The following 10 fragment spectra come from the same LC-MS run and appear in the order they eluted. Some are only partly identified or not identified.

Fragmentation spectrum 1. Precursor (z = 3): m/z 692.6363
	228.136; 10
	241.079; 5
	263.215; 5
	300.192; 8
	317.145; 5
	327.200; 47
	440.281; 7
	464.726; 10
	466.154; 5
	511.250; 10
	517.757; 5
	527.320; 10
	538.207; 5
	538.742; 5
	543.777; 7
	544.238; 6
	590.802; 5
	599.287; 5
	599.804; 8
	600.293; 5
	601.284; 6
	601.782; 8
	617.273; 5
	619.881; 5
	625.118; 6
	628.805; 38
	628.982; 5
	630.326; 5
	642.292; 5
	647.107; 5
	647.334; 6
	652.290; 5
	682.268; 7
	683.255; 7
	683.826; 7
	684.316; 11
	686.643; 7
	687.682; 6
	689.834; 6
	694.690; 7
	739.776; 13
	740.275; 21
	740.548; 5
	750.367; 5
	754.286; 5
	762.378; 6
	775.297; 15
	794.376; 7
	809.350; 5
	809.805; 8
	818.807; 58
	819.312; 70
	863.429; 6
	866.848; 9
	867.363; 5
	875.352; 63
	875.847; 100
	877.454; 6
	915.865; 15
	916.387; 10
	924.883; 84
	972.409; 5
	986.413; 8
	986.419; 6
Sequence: NIVLSADGGTETEHDHDHE
ID confidence: fairly confident, 90%
Alternatives: nothing close
Monoisotopic mass: 2074.8828 Da
Observed mass: 2074.887 Da
Order taken from the database: N1-I2, G8-E19
Annotation: 228.136 -> b2 | 300.192 -> internal-VLS | 327.200 -> b3 | 440.281 -> b4 | 527.320 -> b5 | 682.268 -> y12++ | 686.643 -> parent-H2O+++ | 739.776 -> y13++ | 740.275 -> y13++ M+1 | 775.297 -> y14++ | 809.805 -> y15-H2O++ | 818.807 -> y15++ | 819.312 -> y15++ M+1 | 875.352 -> y16++ | 875.847 -> y16++ M+1 | 915.865 -> y17-H2O++ | 924.883 -> y17++ | 972.409 -> y18-H2O++

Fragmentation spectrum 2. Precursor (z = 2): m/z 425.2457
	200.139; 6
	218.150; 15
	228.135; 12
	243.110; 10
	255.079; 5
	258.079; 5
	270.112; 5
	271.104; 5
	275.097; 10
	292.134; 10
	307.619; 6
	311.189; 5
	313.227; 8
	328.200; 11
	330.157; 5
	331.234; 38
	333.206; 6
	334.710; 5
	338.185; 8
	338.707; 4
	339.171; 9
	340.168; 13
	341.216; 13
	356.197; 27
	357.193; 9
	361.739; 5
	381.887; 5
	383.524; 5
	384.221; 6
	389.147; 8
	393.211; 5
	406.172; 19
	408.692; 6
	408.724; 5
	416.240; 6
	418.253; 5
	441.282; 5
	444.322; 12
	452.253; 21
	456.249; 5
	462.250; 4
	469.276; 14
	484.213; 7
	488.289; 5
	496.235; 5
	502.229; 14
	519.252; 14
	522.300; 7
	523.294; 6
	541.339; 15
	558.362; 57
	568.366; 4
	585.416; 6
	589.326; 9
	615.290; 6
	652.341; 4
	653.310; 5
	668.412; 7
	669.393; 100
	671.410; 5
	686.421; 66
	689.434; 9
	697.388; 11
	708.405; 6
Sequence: YQNLIAK
ID confidence: confident, 99%
Alternatives: nothing close
Monoisotopic mass: 848.4756 Da
Observed mass: 848.477 Da
Order taken from the database: A6-K7
Annotation: 200.139 -> y2-H2O | 218.150 -> y2 | 228.135 -> internal-NL | 243.110 -> internal-QN | 331.234 -> y3 | 341.216 -> internal-NLI | 389.147 -> b3-NH3 | 406.172 -> b3 | 416.240 -> parent-H2O++ | 444.322 -> y4 | 469.276 -> internal-QNLI | 502.229 -> b4-NH3 | 519.252 -> b4 | 541.339 -> y5-NH3 | 558.362 -> y5 | 669.393 -> y6-NH3 | 686.421 -> y6

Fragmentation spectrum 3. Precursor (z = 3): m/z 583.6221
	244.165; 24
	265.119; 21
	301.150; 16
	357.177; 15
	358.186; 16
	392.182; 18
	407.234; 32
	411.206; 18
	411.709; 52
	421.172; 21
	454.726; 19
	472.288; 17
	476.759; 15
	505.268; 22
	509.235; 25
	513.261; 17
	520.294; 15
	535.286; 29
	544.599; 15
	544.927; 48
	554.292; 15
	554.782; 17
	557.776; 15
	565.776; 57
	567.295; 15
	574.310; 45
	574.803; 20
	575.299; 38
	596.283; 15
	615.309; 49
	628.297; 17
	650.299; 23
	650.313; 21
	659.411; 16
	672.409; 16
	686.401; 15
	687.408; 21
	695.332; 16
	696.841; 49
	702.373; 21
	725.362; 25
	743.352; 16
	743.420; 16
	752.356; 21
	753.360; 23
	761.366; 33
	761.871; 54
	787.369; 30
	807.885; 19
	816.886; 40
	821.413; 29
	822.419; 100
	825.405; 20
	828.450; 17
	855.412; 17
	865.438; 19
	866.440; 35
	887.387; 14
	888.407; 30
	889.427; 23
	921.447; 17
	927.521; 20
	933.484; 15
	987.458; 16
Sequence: VQEYVIETHDQYPK
ID confidence: confident, 99%
Alternatives: nothing close
Monoisotopic mass: 1747.8417 Da
Observed mass: 1747.844 Da
Order taken from the database: P13-K14
Annotation: 244.165 -> y2 | 357.177 -> b3 | 392.182 -> internal-EYV | 407.234 -> y3 | 421.172 -> internal-QEY | 505.268 -> internal-EYVI | 509.235 -> y8++ | 535.286 -> y4 | 565.776 -> y9++ | 615.309 -> y10++ | 650.313 -> y5 | 696.841 -> y11++ | 752.356 -> y12-H2O++ | 753.360 -> b12++ | 761.366 -> y12++ | 761.871 -> y12++ M+1 | 787.369 -> y6 | 816.886 -> y13-NH3++ | 825.405 -> y13++ | 888.407 -> y7

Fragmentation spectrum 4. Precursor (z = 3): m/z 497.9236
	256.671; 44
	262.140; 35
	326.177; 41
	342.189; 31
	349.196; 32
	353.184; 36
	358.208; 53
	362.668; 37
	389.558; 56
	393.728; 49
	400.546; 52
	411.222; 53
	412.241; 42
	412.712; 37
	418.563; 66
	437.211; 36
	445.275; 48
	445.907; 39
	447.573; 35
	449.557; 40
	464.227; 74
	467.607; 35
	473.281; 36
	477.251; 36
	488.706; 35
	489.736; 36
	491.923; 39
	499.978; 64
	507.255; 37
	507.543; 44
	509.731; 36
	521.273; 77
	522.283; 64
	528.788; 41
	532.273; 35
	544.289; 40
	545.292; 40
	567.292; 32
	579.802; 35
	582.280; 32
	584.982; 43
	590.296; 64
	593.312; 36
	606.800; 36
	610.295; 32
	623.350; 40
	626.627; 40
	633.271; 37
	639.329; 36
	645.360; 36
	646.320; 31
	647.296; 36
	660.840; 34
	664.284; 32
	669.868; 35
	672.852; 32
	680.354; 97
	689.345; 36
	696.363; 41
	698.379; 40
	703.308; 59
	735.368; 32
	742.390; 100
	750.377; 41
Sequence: KGELQWTQYPNK
ID confidence: fairly confident, 85%
Alternatives: another sequence or form (doubtful, 15%)
Monoisotopic mass: 1490.7518 Da
Observed mass: 1490.749 Da
Order taken from the database: K1-W6, T7-Q8, P10-K12
Annotation: 358.208 -> y3 | 411.222 -> b4-NH3 | 477.251 -> b8-H2O++ | 491.923 -> parent-H2O+++ | 521.273 -> y4 | 742.390 -> b6 | 750.377 -> y6

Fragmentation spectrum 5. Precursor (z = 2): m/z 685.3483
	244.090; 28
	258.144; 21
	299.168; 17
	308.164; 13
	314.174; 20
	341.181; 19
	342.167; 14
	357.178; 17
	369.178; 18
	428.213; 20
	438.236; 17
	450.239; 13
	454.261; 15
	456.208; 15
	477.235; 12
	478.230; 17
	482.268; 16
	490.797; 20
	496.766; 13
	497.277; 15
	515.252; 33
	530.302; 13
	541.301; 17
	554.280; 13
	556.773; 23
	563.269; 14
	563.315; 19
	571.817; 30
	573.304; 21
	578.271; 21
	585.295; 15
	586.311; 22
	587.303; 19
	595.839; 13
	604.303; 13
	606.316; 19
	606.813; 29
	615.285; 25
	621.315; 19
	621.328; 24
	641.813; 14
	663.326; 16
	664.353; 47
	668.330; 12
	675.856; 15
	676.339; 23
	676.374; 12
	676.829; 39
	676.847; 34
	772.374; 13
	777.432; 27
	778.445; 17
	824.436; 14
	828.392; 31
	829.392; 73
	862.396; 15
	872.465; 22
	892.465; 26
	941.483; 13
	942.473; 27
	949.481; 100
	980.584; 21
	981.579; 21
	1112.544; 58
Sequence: SAVYGDISSTELK
ID confidence: tentative, 50%
Alternatives: SAVYGDLSSTELK (tentative, 50%)
Mass alone cannot separate the I and L versions.
Observed mass: 1368.682 Da
Annotation, taking the likeliest candidate: 258.144 -> b3 | 478.230 -> b5 | 556.773 -> y10++ | 606.316 -> y11++ | 664.353 -> y6 | 676.339 -> parent-H2O++ | 676.829 -> parent-NH3++ | 676.847 -> parent-H2O++ M+1 | 777.432 -> y7 | 862.396 -> b9-H2O | 892.465 -> y8 | 949.481 -> y9 | 1112.544 -> y10

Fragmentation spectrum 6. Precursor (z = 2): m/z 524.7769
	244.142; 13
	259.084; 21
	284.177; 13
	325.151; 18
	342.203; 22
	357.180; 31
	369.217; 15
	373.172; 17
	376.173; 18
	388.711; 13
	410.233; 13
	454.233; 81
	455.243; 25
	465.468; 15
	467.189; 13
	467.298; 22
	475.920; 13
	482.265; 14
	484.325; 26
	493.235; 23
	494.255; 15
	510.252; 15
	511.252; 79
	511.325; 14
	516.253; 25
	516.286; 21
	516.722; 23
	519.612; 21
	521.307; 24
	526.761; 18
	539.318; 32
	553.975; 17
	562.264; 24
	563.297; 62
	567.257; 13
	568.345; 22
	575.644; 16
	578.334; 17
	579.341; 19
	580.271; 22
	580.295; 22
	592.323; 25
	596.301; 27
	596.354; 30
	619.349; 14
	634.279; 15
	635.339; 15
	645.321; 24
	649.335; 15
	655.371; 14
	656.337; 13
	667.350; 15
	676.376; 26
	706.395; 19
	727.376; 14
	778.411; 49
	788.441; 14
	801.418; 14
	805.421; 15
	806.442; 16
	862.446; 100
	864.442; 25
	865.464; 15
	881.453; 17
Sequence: SVGEIMSIGR
ID confidence: fairly confident, 90%
Alternatives: nothing close
Monoisotopic mass: 1047.5383 Da
Observed mass: 1047.539 Da
Order taken from the database: S1-V2, M6-R10
Annotation: 373.172 -> b4 | 563.297 -> y5 | 676.376 -> y6 | 805.421 -> y7 | 862.446 -> y8

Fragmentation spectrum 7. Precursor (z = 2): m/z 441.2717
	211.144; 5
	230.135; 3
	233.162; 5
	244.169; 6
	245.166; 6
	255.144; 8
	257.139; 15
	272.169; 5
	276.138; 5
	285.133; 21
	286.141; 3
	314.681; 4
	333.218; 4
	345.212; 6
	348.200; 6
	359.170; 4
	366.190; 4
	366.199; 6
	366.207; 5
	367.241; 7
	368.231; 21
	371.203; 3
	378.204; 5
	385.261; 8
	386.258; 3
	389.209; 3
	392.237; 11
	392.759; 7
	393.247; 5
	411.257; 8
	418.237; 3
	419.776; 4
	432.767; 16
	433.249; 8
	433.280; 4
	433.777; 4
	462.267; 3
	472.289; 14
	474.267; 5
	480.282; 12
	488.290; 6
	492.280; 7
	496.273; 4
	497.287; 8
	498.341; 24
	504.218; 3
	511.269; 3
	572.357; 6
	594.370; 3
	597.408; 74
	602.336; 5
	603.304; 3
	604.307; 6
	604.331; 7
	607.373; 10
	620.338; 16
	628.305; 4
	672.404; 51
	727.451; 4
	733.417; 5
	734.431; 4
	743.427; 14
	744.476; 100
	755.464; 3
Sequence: HFVLPIR
ID confidence: confident, 98%
Alternatives: nothing close
Monoisotopic mass: 880.5283 Da
Observed mass: 880.529 Da
Order taken from the database: P5-R7
Annotation: 211.144 -> internal-LP | 257.139 -> a2 | 285.133 -> b2 | 345.212 -> b6-H2O++ | 366.190 -> b3-H2O | 368.231 -> y3-NH3 | 497.287 -> b4 | 498.341 -> y4 | 597.408 -> y5 | 727.451 -> y6-NH3 | 744.476 -> y6

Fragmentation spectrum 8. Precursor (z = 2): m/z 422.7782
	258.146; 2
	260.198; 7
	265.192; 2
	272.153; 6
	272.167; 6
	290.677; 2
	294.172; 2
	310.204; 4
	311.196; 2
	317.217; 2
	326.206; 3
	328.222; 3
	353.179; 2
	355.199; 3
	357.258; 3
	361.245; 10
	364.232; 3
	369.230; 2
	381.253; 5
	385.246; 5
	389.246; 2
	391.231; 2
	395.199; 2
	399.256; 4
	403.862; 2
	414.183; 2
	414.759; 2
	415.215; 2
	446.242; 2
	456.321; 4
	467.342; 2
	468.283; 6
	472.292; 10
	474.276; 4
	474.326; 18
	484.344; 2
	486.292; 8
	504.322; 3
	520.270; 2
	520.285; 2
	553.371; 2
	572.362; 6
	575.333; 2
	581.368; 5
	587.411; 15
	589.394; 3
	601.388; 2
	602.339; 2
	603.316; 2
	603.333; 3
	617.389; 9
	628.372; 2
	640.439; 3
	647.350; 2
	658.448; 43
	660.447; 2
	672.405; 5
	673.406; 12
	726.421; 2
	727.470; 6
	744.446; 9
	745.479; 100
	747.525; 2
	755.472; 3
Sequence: VSALLTLK
ID confidence: confident, 99%
Alternatives: nothing close
Monoisotopic mass: 843.5430 Da
Protein: Trigger factor (tig, A0A5C6KD54)
Observed mass: 843.542 Da
Order taken from the database: L7-K8
Annotation: 258.146 -> b3 | 260.198 -> y2 | 328.222 -> internal-LLT | 361.245 -> y3 | 385.246 -> internal-SALL | 399.256 -> internal-ALLT | 456.321 -> y4-H2O | 474.326 -> y4 | 587.411 -> y5 | 640.439 -> y6-H2O | 658.448 -> y6 | 727.470 -> y7-H2O | 745.479 -> y7

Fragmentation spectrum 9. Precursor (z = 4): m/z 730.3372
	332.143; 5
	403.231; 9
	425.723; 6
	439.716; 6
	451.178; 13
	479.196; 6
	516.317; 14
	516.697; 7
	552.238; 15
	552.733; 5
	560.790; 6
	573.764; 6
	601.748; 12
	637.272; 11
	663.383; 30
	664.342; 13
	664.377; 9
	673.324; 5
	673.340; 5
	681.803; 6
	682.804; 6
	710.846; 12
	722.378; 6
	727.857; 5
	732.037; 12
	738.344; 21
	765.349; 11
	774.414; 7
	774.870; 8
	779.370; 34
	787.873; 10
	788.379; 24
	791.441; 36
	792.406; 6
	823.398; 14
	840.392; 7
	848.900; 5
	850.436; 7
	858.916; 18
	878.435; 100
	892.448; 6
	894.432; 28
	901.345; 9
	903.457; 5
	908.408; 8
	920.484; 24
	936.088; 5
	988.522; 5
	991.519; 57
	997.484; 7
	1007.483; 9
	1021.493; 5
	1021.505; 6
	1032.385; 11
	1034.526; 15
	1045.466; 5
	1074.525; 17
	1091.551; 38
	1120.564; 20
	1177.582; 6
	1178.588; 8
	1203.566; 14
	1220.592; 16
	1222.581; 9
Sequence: NNYEHENMVAAAVITDTHETSEWTR
ID confidence: confident, 99%
Alternatives: nothing close
Monoisotopic mass: 2917.2937 Da
Observed mass: 2917.320 Da
Order taken from the database: N1-N7, T15-D16, T20-R25
Annotation: 451.178 -> b7++ | 516.697 -> b8++ | 573.764 -> y9++ | 601.748 -> b10++ | 637.272 -> b11++ | 673.324 -> y18+++ | 681.803 -> y11++ | 738.344 -> y12++ | 779.370 -> y6 | 787.873 -> y13++ | 823.398 -> y14++ | 858.916 -> y15++ | 894.432 -> y16++ | 901.345 -> b7 | 908.408 -> y7 | 1032.385 -> b8 | 1045.466 -> y8

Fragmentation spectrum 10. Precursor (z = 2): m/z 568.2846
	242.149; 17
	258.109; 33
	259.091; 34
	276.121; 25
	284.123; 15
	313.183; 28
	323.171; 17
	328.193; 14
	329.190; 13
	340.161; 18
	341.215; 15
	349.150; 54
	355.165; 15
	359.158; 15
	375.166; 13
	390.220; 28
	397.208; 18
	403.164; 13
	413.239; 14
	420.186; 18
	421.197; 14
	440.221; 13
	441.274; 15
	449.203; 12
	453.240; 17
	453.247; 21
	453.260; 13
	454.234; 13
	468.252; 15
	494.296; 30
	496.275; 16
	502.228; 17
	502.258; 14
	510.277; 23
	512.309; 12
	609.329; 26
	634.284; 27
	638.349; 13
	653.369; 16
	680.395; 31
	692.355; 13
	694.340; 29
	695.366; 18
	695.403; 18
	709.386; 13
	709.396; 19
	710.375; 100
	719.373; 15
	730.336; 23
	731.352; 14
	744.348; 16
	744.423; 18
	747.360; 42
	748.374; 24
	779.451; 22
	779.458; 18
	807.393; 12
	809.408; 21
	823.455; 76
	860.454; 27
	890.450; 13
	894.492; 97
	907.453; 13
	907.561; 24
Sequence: ANYAVDLIQE
ID confidence: confident, 99%
Alternatives: nothing close
Monoisotopic mass: 1134.5557 Da
Observed mass: 1134.555 Da
Order taken from the database: A1-Y3, V5-D6, Q9-E10
Annotation: 258.109 -> y2-H2O | 259.091 -> y2-NH3 | 276.121 -> y2 | 349.150 -> b3 | 403.164 -> b4-NH3 | 420.186 -> b4 | 441.274 -> internal-VDLI | 449.203 -> internal-YAVD | 502.228 -> b5-NH3 | 634.284 -> b6 | 719.373 -> a7 | 730.336 -> b7-NH3 | 747.360 -> b7 | 860.454 -> b8

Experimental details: The sample was taken from Phocaeicola dorei CL02T00C15. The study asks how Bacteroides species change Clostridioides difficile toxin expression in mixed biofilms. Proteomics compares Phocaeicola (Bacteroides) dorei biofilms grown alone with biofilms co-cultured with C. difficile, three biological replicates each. Experimental condition: strain: CL02T00C15; medium: SAB+ broth. The protease here was trypsin. MS/MS acquired on timsTOF Pro.